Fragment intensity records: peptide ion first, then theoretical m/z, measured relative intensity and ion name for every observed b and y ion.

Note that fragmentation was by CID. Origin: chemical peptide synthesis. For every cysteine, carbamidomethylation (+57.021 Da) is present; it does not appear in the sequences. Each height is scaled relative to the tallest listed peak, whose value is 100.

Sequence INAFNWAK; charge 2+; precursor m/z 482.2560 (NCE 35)
147.113 <2> y1
218.150 <3> y2
228.134 <32> b2
299.171 <13> b3
368.692 <2> y6²⁺
404.229 <4> y3
425.714 <4> y7²⁺
446.240 <3> b4
518.272 <22> y4
560.283 <1> b5
665.341 <34> y5
736.378 <100> y6
746.362 <2> b6
817.399 <2> b7
850.421 <22> y7

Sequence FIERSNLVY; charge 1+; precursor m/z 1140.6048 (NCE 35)
390.202 <2> b3
546.303 <19> b4
633.336 <7> b5
747.378 <16> b6
751.410 <67> y6
860.462 <34> b7
880.452 <6> y7
959.531 <100> b8
993.536 <2> y8

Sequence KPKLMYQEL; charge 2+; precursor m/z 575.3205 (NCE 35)
226.155 <38> b2
234.171 <3> b4²⁺
261.145 <6> y2
354.250 <7> b3
381.223 <4> b6²⁺
389.203 <8> y3
445.252 <16> b7²⁺
462.747 <16> y7²⁺
467.334 <13> b4
509.773 <100> b8²⁺
511.273 <12> y8²⁺
552.266 <30> y4
598.375 <23> b5
683.307 <5> y5
761.438 <27> b6
796.391 <4> y6
889.496 <60> b7
924.486 <21> y7
1018.539 <6> b8
1021.539 <28> y8

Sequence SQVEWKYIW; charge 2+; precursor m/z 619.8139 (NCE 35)
205.097 <31> y1
216.098 <20> b2
315.166 <13> b3
318.181 <7> y2
444.209 <10> b4
461.227 <3> b7²⁺
481.245 <3> y3
512.269 <1> y7²⁺
517.769 <10> b8²⁺
576.298 <2> y8²⁺
609.340 <10> y4
630.288 <6> b5
758.383 <5> b6
795.419 <20> y5
921.446 <16> b7
924.461 <27> y6
1023.530 <38> y7
1034.531 <100> b8

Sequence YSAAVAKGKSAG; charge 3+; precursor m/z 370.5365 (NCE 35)
147.076 <2> y2
234.108 <1> y3
251.103 <9> b2
309.682 <4> y7²⁺
359.216 <10> y8²⁺
394.735 <8> y9²⁺
419.225 <3> y5
430.253 <75> y10²⁺
473.769 <100> y11²⁺
547.320 <1> y6
618.357 <2> y7

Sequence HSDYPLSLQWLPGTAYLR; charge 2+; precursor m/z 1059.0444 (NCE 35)
340.125 <4> b3
451.266 <3> y3
503.188 <11> b4
522.303 <3> y4
600.241 <1> b5
623.351 <1> y5
680.373 <4> y6
702.885 <1> y12²⁺
713.325 <6> b6
759.427 <2> y13²⁺
777.425 <100> y7
798.396 <1> b14²⁺
800.357 <3> b7
807.954 <5> y14²⁺
889.485 <7> y15²⁺
890.509 <27> y8
913.441 <14> b8
915.446 <2> b16²⁺
971.989 <1> b17²⁺
990.515 <1> y17²⁺
1041.500 <30> b9
1076.589 <22> y9
1204.647 <23> y10
1227.579 <16> b10
1317.731 <11> y11
1340.663 <69> b11
1404.763 <16> y12
1437.716 <2> b12
1494.738 <1> b13
1517.848 <4> y13
1595.785 <2> b14
1614.900 <42> y14
1666.822 <2> b15
1777.964 <11> y15
1829.886 <2> b16
1892.990 <8> y16
1942.970 <3> b17
1980.023 <3> y17

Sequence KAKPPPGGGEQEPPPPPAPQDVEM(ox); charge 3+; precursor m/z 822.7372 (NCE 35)
295.096 <6> y2
509.191 <2> y4
588.804 <13> b12²⁺
637.250 <3> y5
676.414 <2> b7
685.857 <8> b14²⁺
734.303 <23> y6
782.910 <5> b16²⁺
790.457 <4> b9
805.340 <10> y7
866.954 <39> b18²⁺
902.392 <2> y8
979.510 <15> b20²⁺
999.445 <4> y9
1037.024 <16> b21²⁺
1086.558 <100> b22²⁺
1096.498 <2> y10
1151.079 <74> b23²⁺
1176.601 <2> b12
1193.551 <1> y11
1290.604 <5> y12

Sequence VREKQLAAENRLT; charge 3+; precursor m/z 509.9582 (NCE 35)
256.177 <7> b2
257.161 <2> b4²⁺
321.190 <9> b5²⁺
352.190 <1> y6²⁺
377.732 <31> b6²⁺
385.219 <9> b3
387.709 <2> y7²⁺
389.251 <4> y3
413.251 <45> b7²⁺
444.251 <2> y8²⁺
448.769 <16> b8²⁺
503.294 <20> y4
513.314 <6> b4
570.312 <4> b10²⁺
572.328 <2> y10²⁺
632.336 <44> y5
636.849 <4> y11²⁺
641.373 <18> b5
648.363 <9> b11²⁺
703.373 <100> y6
704.905 <45> b12²⁺
714.900 <1> y12²⁺
754.457 <5> b6
774.410 <55> y7
825.494 <3> b7
887.495 <11> y8

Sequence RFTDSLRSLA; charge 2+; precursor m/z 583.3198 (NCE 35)
304.177 <1> b2
405.224 <2> b3
438.738 <17> b7²⁺
446.272 <2> y4
482.254 <8> b8²⁺
520.251 <85> b4
538.796 <9> b9²⁺
559.356 <5> y5
607.283 <5> b5
646.388 <100> y6
720.367 <9> b6
761.415 <4> y7
862.463 <7> y8
1009.531 <12> y9